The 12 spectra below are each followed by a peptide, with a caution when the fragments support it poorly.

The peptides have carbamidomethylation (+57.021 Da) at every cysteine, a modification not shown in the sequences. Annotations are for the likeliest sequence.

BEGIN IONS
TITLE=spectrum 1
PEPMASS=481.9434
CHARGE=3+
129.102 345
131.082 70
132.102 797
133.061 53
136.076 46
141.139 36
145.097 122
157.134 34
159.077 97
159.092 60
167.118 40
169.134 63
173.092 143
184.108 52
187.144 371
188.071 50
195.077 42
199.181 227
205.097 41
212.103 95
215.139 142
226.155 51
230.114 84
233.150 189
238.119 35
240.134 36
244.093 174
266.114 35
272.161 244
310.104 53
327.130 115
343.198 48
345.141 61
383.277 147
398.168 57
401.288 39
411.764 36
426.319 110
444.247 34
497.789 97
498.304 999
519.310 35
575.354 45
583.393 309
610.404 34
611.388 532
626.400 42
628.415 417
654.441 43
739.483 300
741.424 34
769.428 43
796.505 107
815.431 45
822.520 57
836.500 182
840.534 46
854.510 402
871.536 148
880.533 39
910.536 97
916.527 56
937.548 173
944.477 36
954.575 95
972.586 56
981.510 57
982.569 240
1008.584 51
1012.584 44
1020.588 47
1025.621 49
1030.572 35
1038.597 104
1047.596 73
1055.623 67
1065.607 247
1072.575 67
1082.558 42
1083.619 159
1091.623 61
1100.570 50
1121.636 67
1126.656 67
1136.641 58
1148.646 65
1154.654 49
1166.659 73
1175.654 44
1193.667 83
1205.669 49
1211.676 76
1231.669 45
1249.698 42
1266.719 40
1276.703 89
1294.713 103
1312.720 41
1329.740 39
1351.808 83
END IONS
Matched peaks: 132.102 = y1 +L, 233.150 = y2 +T, 383.277 = b3 +LLR, 498.304 = b4 +D, 611.388 = b5 +I, 739.483 = b6 +K, 854.510 = b7 +D, 982.569 = b8 +Q, 1083.619 = b9 +T, 1154.654 = b10 +A, 1211.676 = b11 +G, 1312.720 = b12 +T, 215.139 = y2-H2O, 272.161 = y3-H2O, 343.198 = y4-H2O, 444.247 = y5-H2O, 815.431 = y8-H2O, 836.500 = b7-H2O, 1065.607 = b9-H2O, 1136.641 = b10-H2O, 1193.667 = b11-H2O, 1294.713 = b12-H2O, 199.181 = a2, 583.393 = a5, 954.575 = a8, 1055.623 = a9, 1126.656 = a10, 131.082 = int. GT-CO, 145.097 = int. TA-CO, 159.077 = int. GT, 173.092 = int. TA, 212.103 = int. QT-H2O, 230.114 = int. QT, 244.093 = int. DQ, 327.130 = int. DQT-H2O, 345.141 = int. DQT
ID: LLRDIKDQTAGTL
Confidence: 99%
Measured neutral mass: 1442.808 Da; Order not fixed by the main ion series: L1-R3

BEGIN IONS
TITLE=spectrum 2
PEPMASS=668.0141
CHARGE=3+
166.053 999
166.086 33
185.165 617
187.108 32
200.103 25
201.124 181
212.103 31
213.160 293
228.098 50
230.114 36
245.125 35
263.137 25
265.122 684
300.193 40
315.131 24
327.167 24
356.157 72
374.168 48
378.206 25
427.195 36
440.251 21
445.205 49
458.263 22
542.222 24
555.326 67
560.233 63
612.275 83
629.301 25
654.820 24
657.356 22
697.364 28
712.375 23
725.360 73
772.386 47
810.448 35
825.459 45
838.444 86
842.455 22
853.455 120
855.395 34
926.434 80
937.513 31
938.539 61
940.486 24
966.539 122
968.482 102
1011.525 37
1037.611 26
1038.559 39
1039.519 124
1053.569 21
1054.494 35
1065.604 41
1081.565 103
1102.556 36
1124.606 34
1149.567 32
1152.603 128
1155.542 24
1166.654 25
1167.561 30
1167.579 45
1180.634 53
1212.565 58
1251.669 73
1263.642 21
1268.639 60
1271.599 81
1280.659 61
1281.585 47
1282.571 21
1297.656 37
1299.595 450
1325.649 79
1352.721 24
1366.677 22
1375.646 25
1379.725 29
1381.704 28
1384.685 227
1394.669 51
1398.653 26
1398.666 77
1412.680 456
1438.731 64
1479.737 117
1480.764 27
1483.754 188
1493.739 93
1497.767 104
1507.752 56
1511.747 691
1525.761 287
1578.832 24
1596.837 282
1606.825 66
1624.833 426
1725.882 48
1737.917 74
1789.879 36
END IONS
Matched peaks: 166.053 = y1 +M[Oxidation], 265.122 = y2 +V, 378.206 = y3 +I, 1102.556 = y9, 1789.879 = y16, 213.160 = b2 +IV, 300.193 = b3 +S, 458.263 = b5 +GT, 657.356 = b7 +QA, 772.386 = b8 +D, 1511.747 = b14, 1624.833 = b15 +I, 1737.917 = b16 +I, 201.124 = y2-CH4SO, 1038.559 = y9-CH4SO, 1166.654 = y10-CH4SO, 1352.721 = y12-CH4SO, 1725.882 = y16-CH4SO, 440.251 = b5-H2O, 1493.739 = b14-H2O, 1606.825 = b15-H2O, 185.165 = a2, 1483.754 = a14, 1596.837 = a15, 187.108 = int. VS, 200.103 = int. QA, 212.103 = int. TQ-H2O, 230.114 = int. TQ, 315.131 = int. QAD, 374.168 = int. SGTQ, 612.275 = int. PRDNE, 725.360 = int. PRDNEI
ID: IVSGTQADKPRDNEIIVM[Oxidation]
Confidence: 99%
Measured neutral mass: 2001.020 Da; Order not fixed by the main ion series: I1-V2, G4-T5, Q6-A7, P10-E14

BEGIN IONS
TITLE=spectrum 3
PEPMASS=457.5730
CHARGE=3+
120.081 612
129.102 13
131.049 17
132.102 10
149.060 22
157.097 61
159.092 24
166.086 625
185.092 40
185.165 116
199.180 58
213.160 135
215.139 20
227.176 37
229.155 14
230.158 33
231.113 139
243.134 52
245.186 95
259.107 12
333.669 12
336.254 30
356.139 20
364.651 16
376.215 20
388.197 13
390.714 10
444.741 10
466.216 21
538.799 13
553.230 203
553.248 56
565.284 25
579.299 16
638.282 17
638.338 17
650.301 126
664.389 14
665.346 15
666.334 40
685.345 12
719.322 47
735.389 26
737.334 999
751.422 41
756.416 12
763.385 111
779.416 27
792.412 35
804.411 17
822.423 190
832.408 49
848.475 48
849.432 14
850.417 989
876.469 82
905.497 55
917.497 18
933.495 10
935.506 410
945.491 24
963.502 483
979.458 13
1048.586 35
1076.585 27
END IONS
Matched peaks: 166.086 = y1 +F, 185.092 = b2 +SP, 565.284 = b5 +SHR, 737.334 = b7 +GD, 850.417 = b8 +L, 963.502 = b9 +I, 1076.585 = b10 +I, 538.799 = b10 2+, 719.322 = b7-H2O, 832.408 = b8-H2O, 945.491 = b9-H2O, 157.097 = a2, 822.423 = a8, 935.506 = a9, 1048.586 = a10, 199.180 = int. LI-CO, 215.139 = int. IE-CO, 227.176 = int. LI, 243.134 = int. IE, 466.216 = int. HRGD, 650.301 = int. PSHRGD, 120.081 = imm F
ID: SPSHRGDLIIEF
Confidence: 99%
Measured neutral mass: 1369.697 Da; Order not fixed by the main ion series: S1-P2, S3-R5, G6-D7

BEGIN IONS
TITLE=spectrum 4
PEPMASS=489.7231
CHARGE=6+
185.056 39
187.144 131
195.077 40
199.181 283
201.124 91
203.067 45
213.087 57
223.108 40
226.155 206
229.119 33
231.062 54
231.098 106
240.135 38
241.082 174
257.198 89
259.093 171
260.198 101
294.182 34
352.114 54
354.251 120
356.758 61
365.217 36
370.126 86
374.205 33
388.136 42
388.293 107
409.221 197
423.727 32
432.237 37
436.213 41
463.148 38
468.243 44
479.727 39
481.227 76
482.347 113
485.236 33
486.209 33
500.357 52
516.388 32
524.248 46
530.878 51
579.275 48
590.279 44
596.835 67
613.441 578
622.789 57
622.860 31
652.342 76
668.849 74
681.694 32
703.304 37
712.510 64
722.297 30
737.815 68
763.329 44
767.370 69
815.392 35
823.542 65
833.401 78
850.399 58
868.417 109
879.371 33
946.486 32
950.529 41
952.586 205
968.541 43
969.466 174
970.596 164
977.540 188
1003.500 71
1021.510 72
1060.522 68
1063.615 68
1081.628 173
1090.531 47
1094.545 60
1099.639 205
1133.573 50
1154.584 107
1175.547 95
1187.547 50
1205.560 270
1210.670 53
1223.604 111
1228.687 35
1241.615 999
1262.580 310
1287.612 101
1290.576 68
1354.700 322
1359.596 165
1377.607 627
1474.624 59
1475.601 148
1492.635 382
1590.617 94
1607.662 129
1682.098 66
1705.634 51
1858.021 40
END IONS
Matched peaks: 260.198 = y2 +KL, 388.293 = y3 +K, 516.388 = y4 +K, 613.441 = y5 +P, 712.510 = y6 +V, 356.758 = y6 2+, 970.596 = y8 +EE, 1099.639 = y9 +E, 1228.687 = y10 +E, 203.067 = b2 +SD, 1021.510 = b8, 1590.617 = b13, 530.878 = b13 3+, 1705.634 = b14 +D, 823.542 = y7-H2O, 952.586 = y8-H2O, 1081.628 = y9-H2O, 1210.670 = y10-H2O, 185.056 = b2-H2O, 1003.500 = b8-H2O, 1090.531 = b9-H3PO4, 1205.560 = b10-H3PO4, 1262.580 = b11-H3PO4, 1377.607 = b12-H3PO4, 1492.635 = b13-H3PO4, 1607.662 = b14-H3PO4, 354.251 = int. PKK, 370.126 = int. EEE-H2O, 388.136 = int. EEE, 482.347 = int. PKKK
ID: SDKRKQYDS[Phospho]DGDDDEEEEVPKKKL
Confidence: 90%
Alternative assignments: S[Phospho]DKRKQYDSDGDDDEEEEVPKKKL (5%)
Measured neutral mass: 2932.295 Da; Order not fixed by the main ion series: S1-D2, K3-D8, S9-D13, K23-L24

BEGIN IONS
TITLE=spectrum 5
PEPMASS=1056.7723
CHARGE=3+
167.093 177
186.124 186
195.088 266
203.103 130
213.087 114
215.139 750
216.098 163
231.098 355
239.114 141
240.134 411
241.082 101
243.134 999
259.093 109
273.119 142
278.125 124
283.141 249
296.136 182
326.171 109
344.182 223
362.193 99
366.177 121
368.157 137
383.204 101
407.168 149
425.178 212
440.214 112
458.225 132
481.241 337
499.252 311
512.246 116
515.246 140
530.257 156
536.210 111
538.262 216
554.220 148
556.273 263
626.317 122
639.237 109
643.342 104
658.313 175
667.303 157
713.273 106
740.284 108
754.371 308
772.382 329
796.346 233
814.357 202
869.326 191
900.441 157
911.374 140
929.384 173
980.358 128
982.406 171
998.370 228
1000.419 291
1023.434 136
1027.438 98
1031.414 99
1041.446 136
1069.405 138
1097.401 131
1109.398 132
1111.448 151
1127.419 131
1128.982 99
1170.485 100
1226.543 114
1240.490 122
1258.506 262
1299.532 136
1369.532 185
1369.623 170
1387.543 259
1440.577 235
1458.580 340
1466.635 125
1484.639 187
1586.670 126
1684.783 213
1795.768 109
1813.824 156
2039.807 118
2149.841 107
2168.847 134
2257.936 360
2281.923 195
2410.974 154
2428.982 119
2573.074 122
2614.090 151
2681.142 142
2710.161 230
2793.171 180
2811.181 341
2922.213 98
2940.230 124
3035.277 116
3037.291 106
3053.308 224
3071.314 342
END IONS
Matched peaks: 362.193 = y3 +TEL, 499.252 = y4 +H, 556.273 = y5 +G, 814.357 = y7 +EE, 929.384 = y8 +D, 1000.419 = y9 +A, 1258.506 = y11 +EE, 1387.543 = y12 +E, 1458.580 = y13 +A, 1586.670 = y14 +K, 243.134 = b2 +LE, 344.182 = b3 +T, 458.225 = b4 +N, 515.246 = b5 +G, 643.342 = b6 +K, 772.382 = b7 +E, 900.441 = b9 +GA, 481.241 = y4-H2O, 538.262 = y5-H2O, 667.303 = y6-H2O, 796.346 = y7-H2O, 911.374 = y8-H2O, 982.406 = y9-H2O, 1111.448 = y10-H2O, 1240.490 = y11-H2O, 1369.532 = y12-H2O, 1440.577 = y13-H2O, 326.171 = b3-H2O, 440.214 = b4-H2O, 626.317 = b6-NH3, 754.371 = b7-H2O, 1484.639 = b15-H3PO4, 1128.982 = b22-H3PO4 2+, 215.139 = a2, 167.093 = int. GH-CO, 186.124 = int. GK, 195.088 = int. GH, 203.103 = int. ET-CO, 213.087 = int. ET-H2O, 216.098 = int. TN, 231.098 = int. ET, 239.114 = int. HT, 241.082 = int. EE-H2O, 259.093 = int. EE, 273.119 = int. TNG, 278.125 = int. GHT-H2O, 296.136 = int. GHT, 368.157 = int. HTE, 425.178 = int. EGHT
ID: LETNGKEGAGAS[Phospho]EEEKAEEEADEEGHTEL
Confidence: 90%
Measured neutral mass: 3167.295 Da; Order not fixed by the main ion series: L1-E2, G8-A9, G10-E15, T27-L29

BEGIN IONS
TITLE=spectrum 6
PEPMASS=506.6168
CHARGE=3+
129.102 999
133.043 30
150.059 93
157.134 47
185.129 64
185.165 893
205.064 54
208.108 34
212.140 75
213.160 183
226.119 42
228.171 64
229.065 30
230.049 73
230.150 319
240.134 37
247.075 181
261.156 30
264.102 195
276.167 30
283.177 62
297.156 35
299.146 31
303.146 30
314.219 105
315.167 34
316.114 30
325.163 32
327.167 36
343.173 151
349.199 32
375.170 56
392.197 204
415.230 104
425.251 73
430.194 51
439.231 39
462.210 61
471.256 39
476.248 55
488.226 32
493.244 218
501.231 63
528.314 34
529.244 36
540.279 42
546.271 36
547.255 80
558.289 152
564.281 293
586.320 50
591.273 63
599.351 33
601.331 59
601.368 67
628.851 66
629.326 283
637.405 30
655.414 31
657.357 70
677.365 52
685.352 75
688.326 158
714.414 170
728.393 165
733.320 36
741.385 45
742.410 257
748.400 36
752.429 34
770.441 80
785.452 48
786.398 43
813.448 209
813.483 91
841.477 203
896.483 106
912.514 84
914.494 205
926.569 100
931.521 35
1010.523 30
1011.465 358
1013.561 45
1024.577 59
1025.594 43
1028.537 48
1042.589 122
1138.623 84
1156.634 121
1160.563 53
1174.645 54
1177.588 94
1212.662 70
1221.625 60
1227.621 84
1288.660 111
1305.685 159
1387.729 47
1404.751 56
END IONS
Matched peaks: 150.059 = y1 +M, 264.102 = y2 +N, 392.197 = y3 +K, 493.244 = y4 +T, 564.281 = y5 +A, 677.365 = y6 +L, 748.400 = y7 +A, 1177.588 = y11, 1305.685 = y12 +K, 1404.751 = y13 +V, 213.160 = b2 +IV, 655.414 = b6, 770.441 = b7 +D, 841.477 = b8 +A, 1025.594 = b10 +LA, 247.075 = y2-NH3, 375.170 = y3-NH3, 546.271 = y5-H2O, 547.255 = y5-NH3, 488.226 = y9-NH3 2+, 1160.563 = y11-NH3, 1288.660 = y12-NH3, 1387.729 = y13-NH3, 637.405 = b6-H2O, 752.429 = b7-H2O, 185.165 = a2, 813.483 = a8, 297.156 = int. GKE-H2O, 314.219 = int. KGK, 315.167 = int. GKE, 316.114 = int. EDA, 415.230 = int. ATKN, 430.194 = int. GKED
ID: IVKGKEDALATKNM
Confidence: 99%
Measured neutral mass: 1516.829 Da; Order not fixed by the main ion series: G4-E6

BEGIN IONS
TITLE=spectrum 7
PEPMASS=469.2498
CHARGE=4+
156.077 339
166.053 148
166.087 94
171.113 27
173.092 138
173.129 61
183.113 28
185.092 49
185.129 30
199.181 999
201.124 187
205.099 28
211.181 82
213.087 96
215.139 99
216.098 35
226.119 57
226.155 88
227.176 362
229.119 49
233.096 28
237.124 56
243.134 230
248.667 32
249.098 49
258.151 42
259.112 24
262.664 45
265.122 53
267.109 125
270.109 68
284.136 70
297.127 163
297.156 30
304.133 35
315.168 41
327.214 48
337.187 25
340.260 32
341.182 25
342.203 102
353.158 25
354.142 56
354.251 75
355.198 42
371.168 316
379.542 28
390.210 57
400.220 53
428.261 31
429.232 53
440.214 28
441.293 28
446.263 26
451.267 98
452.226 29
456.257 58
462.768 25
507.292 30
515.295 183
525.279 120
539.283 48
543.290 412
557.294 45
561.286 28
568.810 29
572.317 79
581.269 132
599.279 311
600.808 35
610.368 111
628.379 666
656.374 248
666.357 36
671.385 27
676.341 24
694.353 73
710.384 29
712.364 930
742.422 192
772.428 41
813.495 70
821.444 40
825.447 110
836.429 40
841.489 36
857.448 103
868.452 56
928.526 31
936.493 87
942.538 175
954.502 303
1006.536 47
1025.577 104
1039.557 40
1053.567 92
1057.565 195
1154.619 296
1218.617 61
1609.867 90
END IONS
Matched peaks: 166.053 = y1 +M[Oxidation], 265.122 = y2 +V, 836.429 = y7, 1006.536 = y9 +GI, 561.286 = y10 2+ +D, 1218.617 = y11 +P, 666.357 = y12 2+ +L, 171.113 = b2 +GI, 327.214 = b3 +R, 456.257 = b4 +E, 543.290 = b5 +S, 656.374 = b6 +L, 868.452 = b8 +PD, 1609.867 = b15, 201.124 = y2-CH4SO, 772.428 = y7-CH4SO, 942.538 = y9-CH4SO, 1057.565 = y10-CH4SO, 1154.619 = y11-CH4SO, 600.808 = y11-H2O 2+, 525.279 = b5-H2O, 428.261 = a4, 515.295 = a5, 628.379 = a6
ID: GIRESLPDGIKRATDVM[Oxidation]
Confidence: 90%
Measured neutral mass: 1872.970 Da; Order not fixed by the main ion series: G1-I2, G9-I10, K11-D15

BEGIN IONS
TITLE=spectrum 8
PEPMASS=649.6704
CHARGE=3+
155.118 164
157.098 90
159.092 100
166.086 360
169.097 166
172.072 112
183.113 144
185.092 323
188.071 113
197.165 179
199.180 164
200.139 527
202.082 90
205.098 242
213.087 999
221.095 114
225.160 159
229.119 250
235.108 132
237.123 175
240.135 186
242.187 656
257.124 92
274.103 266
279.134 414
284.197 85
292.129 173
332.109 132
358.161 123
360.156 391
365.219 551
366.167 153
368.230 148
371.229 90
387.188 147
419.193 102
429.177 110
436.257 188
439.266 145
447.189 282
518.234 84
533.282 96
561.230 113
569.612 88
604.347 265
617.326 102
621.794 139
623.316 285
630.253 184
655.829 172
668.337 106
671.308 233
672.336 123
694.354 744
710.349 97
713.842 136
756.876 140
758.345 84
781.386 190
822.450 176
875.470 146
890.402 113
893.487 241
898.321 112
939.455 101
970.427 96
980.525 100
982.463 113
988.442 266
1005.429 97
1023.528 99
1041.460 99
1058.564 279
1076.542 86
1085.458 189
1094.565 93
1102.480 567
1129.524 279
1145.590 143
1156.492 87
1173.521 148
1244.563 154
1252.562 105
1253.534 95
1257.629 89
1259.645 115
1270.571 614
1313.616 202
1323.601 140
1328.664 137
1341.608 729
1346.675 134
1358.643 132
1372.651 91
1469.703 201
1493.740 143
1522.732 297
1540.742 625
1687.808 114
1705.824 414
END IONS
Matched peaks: 166.086 = y1 +F, 237.123 = y2 +A, 365.219 = y3 +K, 183.113 = y3 2+, 436.257 = y4 +A, 604.347 = y6 +PA, 1058.564 = y10, 1145.590 = y11 +S, 1259.645 = y12 +N, 1346.675 = y13 +S, 1493.740 = y14 +F, 1705.824 = y16 +PD, 242.187 = b2 +LK, 672.336 = b12 2+, 1328.664 = y13-H2O, 1687.808 = y16-H2O, 225.160 = b2-NH3
ID: LKPDFSNSPKDNPAAKAF
Confidence: 99%
Measured neutral mass: 1945.989 Da; Order not fixed by the main ion series: L1-K2, P3-D4, P9-N12, P13-A14

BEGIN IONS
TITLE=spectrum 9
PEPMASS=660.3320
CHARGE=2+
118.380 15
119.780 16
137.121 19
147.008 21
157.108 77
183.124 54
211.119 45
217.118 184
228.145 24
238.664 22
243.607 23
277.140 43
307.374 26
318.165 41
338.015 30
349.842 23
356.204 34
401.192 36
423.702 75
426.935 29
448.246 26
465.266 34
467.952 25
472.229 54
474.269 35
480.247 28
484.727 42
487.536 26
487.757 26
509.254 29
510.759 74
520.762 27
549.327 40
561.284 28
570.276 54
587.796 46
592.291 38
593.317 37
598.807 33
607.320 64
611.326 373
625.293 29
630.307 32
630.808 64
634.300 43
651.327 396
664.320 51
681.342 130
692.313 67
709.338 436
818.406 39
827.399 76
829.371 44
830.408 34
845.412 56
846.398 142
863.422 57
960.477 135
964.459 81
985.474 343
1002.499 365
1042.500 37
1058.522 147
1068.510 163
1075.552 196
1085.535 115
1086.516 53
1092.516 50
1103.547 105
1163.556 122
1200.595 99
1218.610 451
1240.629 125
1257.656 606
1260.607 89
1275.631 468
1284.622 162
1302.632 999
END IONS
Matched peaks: 217.118 = y2 +PT, 318.165 = y3 +T, 474.269 = y4 +R, 611.326 = y5 +H, 827.399 = y7 +SE, 964.459 = y8 +H, 1092.516 = y9 +Q, 1163.556 = y10 +A, 228.145 = b2 +RA, 356.204 = b3 +Q, 709.338 = b6 +HSE, 846.398 = b7 +H, 423.702 = b7 2+, 1002.499 = b8 +R, 1103.547 = b9 +T, 1200.595 = b10 +P, 593.317 = y5-H2O, 211.119 = b2-NH3, 692.313 = b6-NH3, 829.371 = b7-NH3, 985.474 = b8-NH3, 1085.535 = b9-H2O, 1086.516 = b9-NH3, 592.291 = b10-NH3 2+, 681.342 = a6, 818.406 = a7, 1075.552 = a9, 651.327 = prec-H2O 2+
ID: RAQHSEHRTPT
Confidence: 99%
Measured neutral mass: 1318.649 Da; Order not fixed by the main ion series: S5-E6

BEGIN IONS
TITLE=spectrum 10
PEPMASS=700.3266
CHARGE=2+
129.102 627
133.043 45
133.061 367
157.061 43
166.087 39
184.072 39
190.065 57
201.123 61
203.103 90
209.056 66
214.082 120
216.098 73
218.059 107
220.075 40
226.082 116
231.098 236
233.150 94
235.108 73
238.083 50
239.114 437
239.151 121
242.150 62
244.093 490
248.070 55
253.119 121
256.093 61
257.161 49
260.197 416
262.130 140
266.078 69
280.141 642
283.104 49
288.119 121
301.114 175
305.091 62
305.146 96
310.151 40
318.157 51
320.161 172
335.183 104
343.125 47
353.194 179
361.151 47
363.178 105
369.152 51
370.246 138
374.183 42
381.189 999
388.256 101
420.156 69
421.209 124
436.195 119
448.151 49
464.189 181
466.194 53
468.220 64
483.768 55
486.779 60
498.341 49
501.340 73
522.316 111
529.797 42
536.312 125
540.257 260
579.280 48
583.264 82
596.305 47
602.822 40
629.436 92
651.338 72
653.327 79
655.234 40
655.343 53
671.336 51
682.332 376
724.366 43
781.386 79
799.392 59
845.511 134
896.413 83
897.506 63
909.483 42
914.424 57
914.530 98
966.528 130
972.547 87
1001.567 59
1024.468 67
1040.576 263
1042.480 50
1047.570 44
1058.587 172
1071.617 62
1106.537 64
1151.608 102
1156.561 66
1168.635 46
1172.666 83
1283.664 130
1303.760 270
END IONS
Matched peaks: 260.197 = y2 +KL, 388.256 = y3 +Q, 501.340 = y4 +I, 629.436 = y5 +K, 845.511 = y7 +SE, 1156.561 = y10 +GSS[Phospho], 244.093 = b2 +DQ, 301.114 = b3 +G, 370.246 = y3-H2O, 914.530 = y8-H3PO4, 1001.567 = y9-H3PO4, 1058.587 = y10-H3PO4, 529.797 = y10-H3PO4 2+, 226.082 = b2-H2O, 283.104 = b3-H2O, 914.424 = b9-H3PO4, 1042.480 = b10-H3PO4, 216.098 = a2, 651.338 = prec-H3PO4 2+
ID: DQGSS[Phospho]SEKIQKL
Confidence: 65%
Alternative assignments: DQGS[Phospho]SSEKIQKL (30%)
Measured neutral mass: 1398.639 Da

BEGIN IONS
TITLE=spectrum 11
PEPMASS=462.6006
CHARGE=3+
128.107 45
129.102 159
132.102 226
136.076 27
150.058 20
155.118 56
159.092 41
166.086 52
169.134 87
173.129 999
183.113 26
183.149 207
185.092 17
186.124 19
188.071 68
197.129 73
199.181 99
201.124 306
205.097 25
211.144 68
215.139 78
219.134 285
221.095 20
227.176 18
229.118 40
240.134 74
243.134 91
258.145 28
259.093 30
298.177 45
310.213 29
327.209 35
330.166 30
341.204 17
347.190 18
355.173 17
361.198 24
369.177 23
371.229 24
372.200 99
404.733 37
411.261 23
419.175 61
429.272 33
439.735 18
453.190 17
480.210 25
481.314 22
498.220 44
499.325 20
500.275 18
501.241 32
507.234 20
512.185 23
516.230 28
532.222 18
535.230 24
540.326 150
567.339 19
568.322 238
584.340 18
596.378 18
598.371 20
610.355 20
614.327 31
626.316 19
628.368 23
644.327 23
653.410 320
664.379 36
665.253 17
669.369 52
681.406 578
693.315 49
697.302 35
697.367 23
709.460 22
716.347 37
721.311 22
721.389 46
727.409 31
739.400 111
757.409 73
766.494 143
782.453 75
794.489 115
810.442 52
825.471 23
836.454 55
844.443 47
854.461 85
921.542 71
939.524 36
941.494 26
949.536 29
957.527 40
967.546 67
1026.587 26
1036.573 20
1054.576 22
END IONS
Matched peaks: 132.102 = y1 +L, 219.134 = y2 +S, 429.272 = y4 +PI, 201.124 = b2 +TV, 330.166 = b3 +E, 716.347 = b6 +EKE, 844.443 = b7 +K, 957.527 = b8 +L, 1054.576 = b9 +P, 584.340 = b10 2+ +I, 411.261 = y4-H2O, 183.113 = b2-H2O, 939.524 = b8-H2O, 1036.573 = b9-H2O, 173.129 = a2, 1026.587 = a9, 298.177 = int. PIS, 371.229 = int. EKL, 499.325 = int. KEKL, 516.230 = int. EEKE
ID: TVEEKEKLPISL
Confidence: 99%
Measured neutral mass: 1384.780 Da; Order not fixed by the main ion series: T1-V2, E4-E6

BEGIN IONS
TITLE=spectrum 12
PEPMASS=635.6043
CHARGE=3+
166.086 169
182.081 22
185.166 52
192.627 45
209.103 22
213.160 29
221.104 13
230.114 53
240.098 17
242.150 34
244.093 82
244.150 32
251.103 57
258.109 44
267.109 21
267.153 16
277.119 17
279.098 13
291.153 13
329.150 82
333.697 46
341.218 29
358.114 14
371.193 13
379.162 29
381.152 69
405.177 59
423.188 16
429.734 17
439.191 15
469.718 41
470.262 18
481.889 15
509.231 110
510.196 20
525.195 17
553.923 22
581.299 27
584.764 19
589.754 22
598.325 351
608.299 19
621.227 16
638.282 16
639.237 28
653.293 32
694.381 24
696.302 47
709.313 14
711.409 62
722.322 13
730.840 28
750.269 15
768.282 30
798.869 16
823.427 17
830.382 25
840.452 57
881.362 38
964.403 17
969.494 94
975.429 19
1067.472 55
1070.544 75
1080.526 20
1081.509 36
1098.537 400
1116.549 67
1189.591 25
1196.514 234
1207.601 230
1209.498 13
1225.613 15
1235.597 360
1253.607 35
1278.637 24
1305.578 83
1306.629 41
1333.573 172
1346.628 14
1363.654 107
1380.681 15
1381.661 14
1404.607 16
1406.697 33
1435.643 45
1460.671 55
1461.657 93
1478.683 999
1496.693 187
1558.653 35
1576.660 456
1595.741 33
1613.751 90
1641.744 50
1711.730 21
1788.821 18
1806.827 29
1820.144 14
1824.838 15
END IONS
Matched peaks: none
ID: no confident match
Measured neutral mass: 1903.791 Da

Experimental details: The sample was sourced from Caenorhabditis elegans. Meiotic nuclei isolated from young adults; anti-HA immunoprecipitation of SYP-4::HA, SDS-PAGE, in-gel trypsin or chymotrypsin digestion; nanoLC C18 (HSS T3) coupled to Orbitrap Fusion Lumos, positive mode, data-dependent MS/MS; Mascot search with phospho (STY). The enzyme used for digestion was chymotrypsin.